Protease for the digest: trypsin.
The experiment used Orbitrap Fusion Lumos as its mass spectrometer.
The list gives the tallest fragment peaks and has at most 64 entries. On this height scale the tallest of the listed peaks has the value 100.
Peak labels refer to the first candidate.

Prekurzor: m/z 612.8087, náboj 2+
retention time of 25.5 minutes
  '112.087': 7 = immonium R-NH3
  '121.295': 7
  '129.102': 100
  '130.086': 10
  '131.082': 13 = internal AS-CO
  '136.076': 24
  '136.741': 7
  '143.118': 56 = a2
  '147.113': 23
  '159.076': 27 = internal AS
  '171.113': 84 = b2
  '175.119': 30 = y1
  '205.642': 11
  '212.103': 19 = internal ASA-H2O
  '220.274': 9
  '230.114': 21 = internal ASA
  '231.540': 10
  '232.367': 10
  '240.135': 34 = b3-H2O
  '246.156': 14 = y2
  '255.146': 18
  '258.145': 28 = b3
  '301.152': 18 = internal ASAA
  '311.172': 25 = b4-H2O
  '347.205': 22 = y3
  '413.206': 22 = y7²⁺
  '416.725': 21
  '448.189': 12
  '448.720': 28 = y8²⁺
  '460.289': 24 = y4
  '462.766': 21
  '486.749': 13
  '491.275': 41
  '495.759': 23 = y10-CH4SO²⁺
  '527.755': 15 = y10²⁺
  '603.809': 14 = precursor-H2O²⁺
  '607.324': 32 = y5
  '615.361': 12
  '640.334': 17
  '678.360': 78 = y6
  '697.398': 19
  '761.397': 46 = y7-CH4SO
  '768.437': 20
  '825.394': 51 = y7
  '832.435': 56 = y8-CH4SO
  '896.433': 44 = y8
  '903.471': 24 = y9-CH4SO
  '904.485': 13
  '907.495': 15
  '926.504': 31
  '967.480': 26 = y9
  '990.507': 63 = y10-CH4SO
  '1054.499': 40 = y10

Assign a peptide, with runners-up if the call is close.
VASAAM[Oxidation]AM[Oxidation]LTAR
How sure: 0.99
Alternative assignments: n/a